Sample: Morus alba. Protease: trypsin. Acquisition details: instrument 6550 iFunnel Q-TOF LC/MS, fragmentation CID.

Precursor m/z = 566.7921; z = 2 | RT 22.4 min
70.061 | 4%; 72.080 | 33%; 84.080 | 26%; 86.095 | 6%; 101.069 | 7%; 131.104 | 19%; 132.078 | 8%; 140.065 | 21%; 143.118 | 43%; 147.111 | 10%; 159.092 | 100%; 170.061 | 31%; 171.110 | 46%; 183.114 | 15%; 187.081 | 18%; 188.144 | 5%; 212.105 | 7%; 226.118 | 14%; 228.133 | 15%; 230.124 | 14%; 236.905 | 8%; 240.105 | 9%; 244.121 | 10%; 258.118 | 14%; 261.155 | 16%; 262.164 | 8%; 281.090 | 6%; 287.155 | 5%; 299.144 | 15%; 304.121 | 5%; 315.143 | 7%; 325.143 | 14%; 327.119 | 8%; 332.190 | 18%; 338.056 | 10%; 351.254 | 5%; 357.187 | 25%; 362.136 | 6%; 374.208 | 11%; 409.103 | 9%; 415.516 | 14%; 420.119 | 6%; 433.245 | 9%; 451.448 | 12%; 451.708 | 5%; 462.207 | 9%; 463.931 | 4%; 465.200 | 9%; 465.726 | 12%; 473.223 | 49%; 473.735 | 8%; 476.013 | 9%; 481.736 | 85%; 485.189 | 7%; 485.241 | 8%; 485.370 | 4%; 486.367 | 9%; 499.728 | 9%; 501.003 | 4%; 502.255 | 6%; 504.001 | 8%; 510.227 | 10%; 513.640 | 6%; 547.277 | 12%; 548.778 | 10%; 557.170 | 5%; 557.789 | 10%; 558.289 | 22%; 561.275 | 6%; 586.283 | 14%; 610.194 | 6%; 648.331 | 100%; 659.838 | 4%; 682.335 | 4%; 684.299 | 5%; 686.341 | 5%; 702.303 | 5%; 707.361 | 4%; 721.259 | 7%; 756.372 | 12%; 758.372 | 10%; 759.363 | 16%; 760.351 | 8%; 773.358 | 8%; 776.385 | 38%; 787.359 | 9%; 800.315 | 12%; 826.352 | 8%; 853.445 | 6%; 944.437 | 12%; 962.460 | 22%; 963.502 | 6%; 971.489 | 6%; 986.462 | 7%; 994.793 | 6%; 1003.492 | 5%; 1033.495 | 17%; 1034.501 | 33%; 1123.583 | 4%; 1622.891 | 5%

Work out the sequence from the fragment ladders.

A precursor at m/z 566.7921 with charge 2+ means a neutral mass of 1131.570 Da.

Take water plus a proton (19.018) as the start and read the y series from the C-terminus:
y1 147.111: +128.093 = K
y2 261.155: +114.044 = N
y3 332.190: +71.035 = A
y4 433.245: +101.055 = T
y5 547.277: +114.032 = N
y6 648.331: +101.054 = T
y7 776.385: +128.054 = Q
y8 962.460: +186.075 = W
y9 1033.495: +71.035 = A
Last y ion to MH+: 99.08 = V

b ladder as read from the N-terminus, with a proton (1.007) as the base:
b2 171.110: +170.103 = possibly A + V, or G + L/I (order not shown)
b3 357.187: +186.077 = W
b4 485.241: +128.054 = Q
b5 586.283: +101.042 = T
b 986.462: +400.179 = a gap, left open
Whole peptide (MH+, less water) minus the last b ion: 128.10 = K

Peptide matched to the spectrum: VAWQTNTANK, computed mass 1131.567 Da.

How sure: very strong
Annotated peaks: {"V immonium": 72.080, "K-NH3 immonium": 84.080, "Q immonium": 101.069, "a2": 143.118, "y1": 147.111, "W immonium": 159.092, "b2": 171.110, "y2": 261.155, "internal-WQ": 315.143, "y3": 332.190, "b3": 357.187, "y4": 433.245, "y8-NH3++": 473.223, "y8++": 481.736, "b4": 485.241, "y5": 547.277, "p-H2O++": 557.789, "b5": 586.283, "y6": 648.331, "b6-H2O": 682.335, "y7-H2O": 758.372, "y7-NH3": 759.363, "y7": 776.385, "y8-H2O": 944.437, "y8": 962.460, "b9": 986.462, "y9": 1033.495}